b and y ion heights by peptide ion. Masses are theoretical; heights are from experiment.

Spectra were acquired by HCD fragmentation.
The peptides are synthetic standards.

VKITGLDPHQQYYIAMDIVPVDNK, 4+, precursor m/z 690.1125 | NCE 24
147.113 2 y1
261.156 3 y2
286.656 8 y5 2+
336.190 2 y6 2+
376.183 1 y3
572.304 33 y5
576.642 1 b15 3+
620.322 2 b16 3+
658.664 2 b17 3+
671.372 10 y6
690.867 100 b12 2+
696.359 1 b18 3+
727.435 4 b7
772.399 5 b13 2+
784.456 2 y7
806.398 1 y21 3+
828.941 8 b14 2+
864.459 10 b15 2+
899.483 4 y8
929.980 3 b16 2+
987.493 19 b17 2+
1030.524 1 y9
1044.035 5 b18 2+
1093.569 2 b19 2+
1101.561 1 y10

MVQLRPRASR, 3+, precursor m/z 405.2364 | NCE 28
175.119 36 y1
231.116 30 b2
262.151 4 y2
293.675 23 y5 2+
333.188 6 y3
359.175 10 b3
363.210 9 b6 2+
371.725 7 y6 2+
428.267 19 y7 2+
441.261 8 b7 2+
492.297 100 y8 2+
520.295 5 b9 2+
541.831 59 y9 2+
586.342 5 y5
628.360 6 b5

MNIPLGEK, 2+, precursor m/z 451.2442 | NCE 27
147.113 2 y1
246.091 71 b2
272.160 3 y5 2+
276.155 1 y2
328.703 1 y6 2+
333.177 10 y3
359.175 8 b3
446.261 8 y4
543.314 100 y5
656.398 33 y6
770.441 32 y7

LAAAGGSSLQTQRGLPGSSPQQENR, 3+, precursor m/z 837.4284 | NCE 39
175.119 24 y1
185.128 100 b2
256.166 44 b3
289.162 23 y2
327.203 3 b4
386.191 4 y6 2+
418.204 3 y3
429.707 2 y7 2+
546.263 6 y4
550.260 6 y10 2+
674.322 3 y5
713.363 3 y13 2+
771.374 28 y6
777.393 3 y14 2+
827.916 9 y15 2+
858.406 10 y7
891.946 13 y16 2+
945.438 8 y8
948.488 12 y17 2+
983.011 2 b21 2+
992.004 16 y18 2+
1002.460 11 y9
1035.520 12 y19 2+
1064.031 18 y20 2+
1085.559 9 b12
1092.541 54 y21 2+
1099.513 56 y10
1128.060 28 y22 2+
1163.578 23 y23 2+
1199.097 8 y24 2+
1212.597 4 y11
1269.618 13 y12
1298.681 3 b14

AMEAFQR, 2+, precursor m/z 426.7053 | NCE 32
175.119 17 y1
203.085 19 b2
303.178 8 y2
332.127 4 b3
403.165 1 b4
450.246 21 y3
521.283 56 y4
650.326 100 y5
781.366 6 y6

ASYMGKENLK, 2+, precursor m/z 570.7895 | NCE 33
147.113 18 y1
159.076 13 b2
260.197 5 y2
322.140 15 b3
344.703 3 y6 2+
374.240 12 y3
410.223 21 y7 2+
441.195 1 b8 2+
453.180 1 b4
491.755 36 y8 2+
503.282 15 y4
510.202 1 b5
535.271 32 y9 2+
631.377 11 y5
638.297 2 b6
688.399 100 y6
767.339 4 b7
819.439 72 y7
881.382 7 b8
982.503 22 y8
994.466 4 b9
1069.535 5 y9

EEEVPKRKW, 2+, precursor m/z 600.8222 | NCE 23
205.097 3 y1
259.092 9 b2
333.192 4 y2
357.724 6 y5 2+
388.135 37 b3
407.258 10 y6 2+
471.780 31 y7 2+
487.203 14 b4
489.293 6 y3
498.777 79 b8 2+
536.301 27 y8 2+
617.388 2 y4
714.441 100 y5
813.509 16 y6
868.452 3 b7
942.552 10 y7

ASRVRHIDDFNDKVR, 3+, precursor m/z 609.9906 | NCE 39
158.092 11 b3 2+
159.076 4 b2
175.119 100 y1
274.187 5 y2
285.677 5 b5 2+
315.178 6 b3
354.207 6 b6 2+
402.282 53 y3
410.749 4 b7 2+
468.262 44 b8 2+
525.776 44 b9 2+
570.347 6 b5
599.310 6 b10 2+
631.352 16 y5
656.331 10 b11 2+
713.845 37 b12 2+
757.397 4 y12 2+
777.892 9 b13 2+
778.421 35 y6
893.448 24 y7
1008.474 20 y8
1121.559 6 y9
1258.617 3 y10

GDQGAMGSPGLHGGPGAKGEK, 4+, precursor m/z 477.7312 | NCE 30
147.113 4 y1
173.056 15 b2
276.155 2 y2
301.114 8 b3
313.167 4 y10 3+
333.177 9 y3
343.695 2 y7 2+
358.136 5 b4
400.717 6 y9 2+
402.219 54 y13 3+
429.173 4 b5
431.230 11 y14 3+
450.237 5 y15 3+
461.272 3 y4
469.246 21 y10 2+
493.917 9 y16 3+
525.788 3 y11 2+
554.299 10 y12 2+
602.825 100 y13 2+
646.341 22 y14 2+
674.852 95 y15 2+
686.383 4 y7
740.372 23 y16 2+
743.405 4 y8
800.426 15 y9
937.485 8 y10

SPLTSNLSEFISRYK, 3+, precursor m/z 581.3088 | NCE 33
147.113 24 y1
185.092 63 b2
277.158 4 y4 2+
298.176 20 b3
310.176 8 y2
333.700 9 y5 2+
399.224 13 b4
407.235 18 y6 2+
466.277 10 y3
471.756 5 y7 2+
515.272 12 y8 2+
553.309 61 y4
571.814 11 y9 2+
600.299 14 b6
628.835 13 y10 2+
666.393 38 y5
672.351 42 y11 2+
713.383 9 b7
722.875 100 y12 2+
779.417 69 y13 2+
800.415 2 b8
813.462 38 y6
827.944 6 y14 2+
929.457 4 b9
942.504 19 y7
1029.536 29 y8
1142.620 4 y9
1256.663 2 y10
1343.695 3 y11

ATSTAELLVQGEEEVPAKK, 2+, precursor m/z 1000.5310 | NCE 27
147.113 3 y1
275.208 4 y2
346.245 3 y3
432.209 4 b5
443.298 100 y4
542.366 8 y5
561.251 12 b6
671.409 5 y6
674.336 16 b7
784.930 3 y14 2+
787.420 22 b8
800.451 4 y7
820.449 3 y15 2+
870.973 5 y16 2+
914.489 5 y17 2+
927.478 27 b18 2+
929.494 7 y8
986.515 40 y9
1071.568 2 b11
1114.574 35 y10
1213.642 41 y11
1326.726 29 y12
1329.653 3 b13
1439.810 14 y13
1458.696 5 b14
1557.764 15 b15
1568.853 8 y14
1639.890 3 y15

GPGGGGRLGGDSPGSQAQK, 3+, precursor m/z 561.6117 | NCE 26
147.113 6 y1
155.081 17 b2
212.103 7 b3
269.124 4 b4
275.171 6 y2
358.190 15 y7 2+
401.706 6 y8 2+
441.215 4 b11 2+
484.731 8 b12 2+
618.321 4 y6
669.313 3 b16 2+
679.345 4 y14 2+
707.855 13 y15 2+
715.373 15 y7
736.366 19 y16 2+
764.877 100 y17 2+
766.395 3 b10
802.405 4 y8
881.422 3 b11
968.454 4 b12

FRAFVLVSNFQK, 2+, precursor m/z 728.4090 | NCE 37
147.113 62 y1
275.171 15 y2
304.177 14 b2
367.721 8 b6 2+
422.240 18 y3
522.282 10 b4
621.351 44 b5
623.315 10 y5
722.383 8 y6
734.435 89 b6
833.503 45 b7
920.535 26 b8
1034.578 100 b9
1152.641 8 y10
1309.705 10 b11

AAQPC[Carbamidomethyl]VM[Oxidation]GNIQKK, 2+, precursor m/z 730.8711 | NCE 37
143.081 67 b2
147.113 29 y1
271.140 33 b3
275.208 40 y2
368.193 8 b4
403.266 14 y3
516.350 22 y4
547.278 17 y9 2+
595.805 89 y10 2+
687.415 54 y6
834.450 30 y7
933.519 36 y8
1093.549 24 y9
1190.602 100 y10